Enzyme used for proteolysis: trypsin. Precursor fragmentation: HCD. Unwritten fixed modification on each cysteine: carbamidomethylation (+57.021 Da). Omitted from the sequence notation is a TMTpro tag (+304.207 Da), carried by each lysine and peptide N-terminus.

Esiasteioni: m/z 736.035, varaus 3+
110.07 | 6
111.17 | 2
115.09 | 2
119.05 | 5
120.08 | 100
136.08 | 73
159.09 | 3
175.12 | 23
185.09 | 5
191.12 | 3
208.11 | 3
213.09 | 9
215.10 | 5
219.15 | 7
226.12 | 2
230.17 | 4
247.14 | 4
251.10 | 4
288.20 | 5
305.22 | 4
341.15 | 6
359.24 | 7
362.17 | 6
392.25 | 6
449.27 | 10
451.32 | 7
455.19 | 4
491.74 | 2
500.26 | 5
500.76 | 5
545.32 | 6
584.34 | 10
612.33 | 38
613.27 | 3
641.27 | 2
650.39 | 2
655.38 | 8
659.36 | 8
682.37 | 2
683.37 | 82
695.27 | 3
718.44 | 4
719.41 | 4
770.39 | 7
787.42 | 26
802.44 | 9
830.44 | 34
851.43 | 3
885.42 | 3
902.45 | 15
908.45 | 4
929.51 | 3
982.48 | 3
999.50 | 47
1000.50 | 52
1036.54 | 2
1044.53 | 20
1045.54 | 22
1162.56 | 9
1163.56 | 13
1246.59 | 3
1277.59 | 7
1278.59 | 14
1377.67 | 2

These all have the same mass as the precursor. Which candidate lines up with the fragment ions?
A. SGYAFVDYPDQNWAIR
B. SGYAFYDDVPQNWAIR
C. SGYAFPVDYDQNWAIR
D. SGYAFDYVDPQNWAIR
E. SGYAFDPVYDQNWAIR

A, that is, SGYAFVDYPDQNWAIR. Ion types: b and y; matched: 18 for A, 11 for B, 12 for C, 13 for D and 12 for E.

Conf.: 99%
Ion assignments: 120.08 [imm. F] | 136.08 [imm. Y] | 159.09 [imm. W] | 175.12 [y1] | 185.09 [internal PD-CO] | 213.09 [internal PD] | 215.10 [internal VD] | 219.15 [internal FV-CO] | 247.14 [internal FV] | 288.20 [y2] | 305.22 [tag ion] | 341.15 [internal PDQ] | 359.24 [y3] | 362.17 [internal FVD] | 392.25 [b1] | 449.27 [b2] | 455.19 [internal PDQN] | 491.74 [y8-NH3 2+] | 500.26 [y8 2+] | 500.76 [y8 2+ isotope] | 545.32 [y4] | 584.34 [a3] | 612.33 [b3] | 641.27 [internal PDQNW] | 655.38 [a4] | 659.36 [y5] | 683.37 [b4] | 770.39 [y6-NH3] | 787.42 [y6] | 802.44 [a5] | 830.44 [b5] | 885.42 [y7-NH3] | 902.45 [y7] | 929.51 [b6] | 982.48 [y8-NH3] | 999.50 [y8] | 1000.50 [y8 isotope] | 1044.53 [b7] | 1045.54 [b7 isotope] | 1162.56 [y9] | 1277.59 [y10]